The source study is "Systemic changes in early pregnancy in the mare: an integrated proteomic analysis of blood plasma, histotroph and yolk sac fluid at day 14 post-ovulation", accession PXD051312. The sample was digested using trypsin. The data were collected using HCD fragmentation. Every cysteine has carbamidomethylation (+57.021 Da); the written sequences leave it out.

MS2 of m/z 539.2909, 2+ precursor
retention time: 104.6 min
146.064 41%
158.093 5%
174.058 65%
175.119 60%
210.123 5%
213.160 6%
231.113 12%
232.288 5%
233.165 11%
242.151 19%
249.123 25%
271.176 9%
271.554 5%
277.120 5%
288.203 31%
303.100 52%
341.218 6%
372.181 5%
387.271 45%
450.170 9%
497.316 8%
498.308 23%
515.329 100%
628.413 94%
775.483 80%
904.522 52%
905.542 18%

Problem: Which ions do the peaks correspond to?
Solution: 146.064 is a1+; 158.093 is y1-NH3+; 174.058 is b1+; 175.119 is y1+; 213.160 is int. VL; 242.151 is int. LQ; 249.123 is int. EF-CO; 271.176 is y2-NH3+; 277.120 is int. EF; 288.203 is y2+; 303.100 is b2+; 341.218 is int. LQV; 387.271 is y3+; 450.170 is b3+; 497.316 is y4-H2O+; 498.308 is y4-NH3+; 515.329 is y4+; 628.413 is y5+; 775.483 is y6+; 904.522 is y7+

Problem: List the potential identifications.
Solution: (+42.01)-MEFLQVLR (99%)